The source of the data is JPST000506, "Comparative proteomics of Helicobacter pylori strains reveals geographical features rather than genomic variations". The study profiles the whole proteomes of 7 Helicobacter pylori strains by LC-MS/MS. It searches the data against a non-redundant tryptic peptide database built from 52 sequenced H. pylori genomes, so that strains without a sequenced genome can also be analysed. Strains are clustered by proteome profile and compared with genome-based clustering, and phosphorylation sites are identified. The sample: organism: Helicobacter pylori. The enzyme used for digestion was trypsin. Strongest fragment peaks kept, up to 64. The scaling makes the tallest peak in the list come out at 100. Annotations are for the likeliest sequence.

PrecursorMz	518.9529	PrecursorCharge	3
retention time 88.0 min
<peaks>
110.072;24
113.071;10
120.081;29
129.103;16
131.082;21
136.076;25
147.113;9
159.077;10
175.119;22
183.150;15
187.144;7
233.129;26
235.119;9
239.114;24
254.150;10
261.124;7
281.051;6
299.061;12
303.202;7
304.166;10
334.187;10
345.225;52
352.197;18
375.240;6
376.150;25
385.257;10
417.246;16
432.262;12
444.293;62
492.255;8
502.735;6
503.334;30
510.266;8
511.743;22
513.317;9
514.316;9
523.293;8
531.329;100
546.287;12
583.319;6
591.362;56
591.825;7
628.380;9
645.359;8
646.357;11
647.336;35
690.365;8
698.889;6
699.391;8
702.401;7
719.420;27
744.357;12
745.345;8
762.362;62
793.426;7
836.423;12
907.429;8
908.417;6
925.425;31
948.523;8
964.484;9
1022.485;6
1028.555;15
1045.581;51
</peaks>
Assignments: {"imm(H)": 110.07, "imm(F)": 120.08, "a2": 131.08, "b2": 159.08, "y1": 175.12, "HP internal": 235.12, "TH internal": 239.11, "b3-18": 254.15, "b6^2+": 304.17, "LTH-18 internal": 334.19, "y3": 345.23, "LTH internal": 352.20, "y4": 444.29, "b5-18": 492.26, "b5": 510.27, "y9^2+": 523.29, "y5": 591.36, "y10^2+": 591.83, "y12^2+": 698.89, "y12^2+ 13C": 699.39, "y6-17": 702.40, "y6": 719.42, "b8": 836.42, "y8": 948.52, "b9": 964.48, "y9-17": 1028.56, "y9": 1045.58}
Proposed peptide: GTLTHPTQQFVGLR
ID confidence: very strong, 99%
Other possibilities: none
Modifications: none; Precursor error: +3.5 ppm; Intensity explained: 46%; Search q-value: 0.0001; Order not fixed by the main ion series: G1-T2, L3-T4, T7-Q8, G12-L13
Likely interfering peptide: KVFGVPYDTENGVK/3 at m/z 518.27, with y1 147.11, y3 303.20, b3 375.24, y4 417.25, b4 432.26, b5 531.33, y5 546.29, b6 628.38, y6 647.34, y7 762.36, y8 925.43, y9 1022.49